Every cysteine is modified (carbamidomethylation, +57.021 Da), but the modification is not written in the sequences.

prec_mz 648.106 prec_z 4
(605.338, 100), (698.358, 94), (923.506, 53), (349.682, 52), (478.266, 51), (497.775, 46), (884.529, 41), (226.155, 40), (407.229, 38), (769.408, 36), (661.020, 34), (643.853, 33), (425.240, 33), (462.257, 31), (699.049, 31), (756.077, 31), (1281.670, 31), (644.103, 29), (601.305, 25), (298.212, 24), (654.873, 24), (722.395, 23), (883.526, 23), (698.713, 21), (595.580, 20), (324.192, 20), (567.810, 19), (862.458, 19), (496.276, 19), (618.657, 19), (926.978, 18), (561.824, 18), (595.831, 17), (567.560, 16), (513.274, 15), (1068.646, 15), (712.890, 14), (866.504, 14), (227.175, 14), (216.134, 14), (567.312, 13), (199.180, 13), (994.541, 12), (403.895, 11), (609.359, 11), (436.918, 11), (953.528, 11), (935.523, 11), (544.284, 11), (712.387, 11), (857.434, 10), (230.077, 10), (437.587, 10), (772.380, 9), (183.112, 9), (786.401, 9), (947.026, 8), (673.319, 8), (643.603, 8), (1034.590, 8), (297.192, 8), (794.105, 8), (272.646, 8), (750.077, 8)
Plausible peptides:
1. (-17.03)-QVLTALKESVNDVSKAPKPGPQSGR (99%)
Mods: cyclisation to pyroglutamate on the N-terminus | Formula: C112H189N33O37 | Monoisotopic mass: 2588.3922 Da | Protein match: Uncharacterized protein (CTHT_0052320, G0SDM6) | Neutral mass: 2588.395 Da | Stretches of unproven order: Q1-V2, P17-K18, P21-R25
Fragment assignments:
ion	m/z
a2	183.112
int. SK	216.134
int. PK	226.155
int. ND	230.077
y5++	272.646
int. KAP	297.192
b3	324.192
y7++	349.682
y12+++	403.895
b4-H2O	407.229
b4	425.240
y13+++	436.918
y9++	462.257
b5-H2O	478.266
b5	496.276
y10++	497.775
y15+++	513.274
y5	544.284
y11++	561.824
y22++++	567.312
y22++++ isotope	567.560
y22++++ 2nd isotope	567.810
y23++++	595.580
y23++++ isotope	595.831
y6	601.305
y12++	605.338
b6	609.359
precursor-H2O++++	643.603
precursor-NH3++++	643.853
precursor-NH3++++ isotope	644.103
y13++	654.873
y19+++	661.020
y7	698.358
y20+++	698.713
y20+++ isotope	699.049
y14++	712.387
y14++ isotope	712.890
y21+++	722.395
y22+++	756.077
y15++	769.408
y17++	862.458
b8	866.504
y9	923.506
y18++	926.978
b9-H2O	935.523
b9	953.528
y10	994.541
b10-H2O	1034.590
b12	1281.670

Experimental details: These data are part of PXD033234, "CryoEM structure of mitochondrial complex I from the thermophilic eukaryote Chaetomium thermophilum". The biological material was derived from Thermochaetoides thermophila. Experimental condition: material: purified mitochondrial complex I. The digestion used trypsin. Instrument: Orbitrap Fusion Lumos, HCD.